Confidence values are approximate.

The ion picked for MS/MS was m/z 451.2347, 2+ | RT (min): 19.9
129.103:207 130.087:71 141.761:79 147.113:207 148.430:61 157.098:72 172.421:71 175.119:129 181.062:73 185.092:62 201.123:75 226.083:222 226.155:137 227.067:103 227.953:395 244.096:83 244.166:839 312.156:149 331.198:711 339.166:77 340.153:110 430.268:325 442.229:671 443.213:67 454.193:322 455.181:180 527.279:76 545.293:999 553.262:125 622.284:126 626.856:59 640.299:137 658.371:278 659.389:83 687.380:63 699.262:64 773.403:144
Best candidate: QDIDVSPK
Reliability: 0.99
Other candidates: none found
Modifications: none | Formula: C38H64N10O15 | Calculated monoisotopic mass: 900.4553 Da | Intensity explained: 81% | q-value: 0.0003 | Measured neutral mass: 900.455 Da
Peaks accounted for: [(129.10, "y1-H2O"), (130.09, "y1-NH3"), (147.11, "y1"), (157.10, "int SP-CO"), (185.09, "int SP"), (226.08, "b2-H2O"), (226.16, "y2-H2O"), (227.07, "b2-NH3"), (244.10, "b2"), (244.17, "y2"), (331.20, "y3"), (339.17, "b3-H2O"), (340.15, "b3-NH3"), (430.27, "y4"), (442.23, "p-H2O++"), (443.21, "int DIDV"), (454.19, "b4-H2O"), (455.18, "b4-NH3"), (527.28, "y5-H2O"), (545.29, "y5"), (553.26, "b5-H2O"), (640.30, "b6-H2O"), (658.37, "y6"), (773.40, "y7")]

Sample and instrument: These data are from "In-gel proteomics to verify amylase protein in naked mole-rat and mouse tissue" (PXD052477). Species in the dataset: Mus musculus and Heterocephalus glaber. Recorded for this sample: extract: in-gel tryptic digest. Proteins were digested with trypsin. Spectra were recorded on Orbitrap Exploris 480 using HCD fragmentation.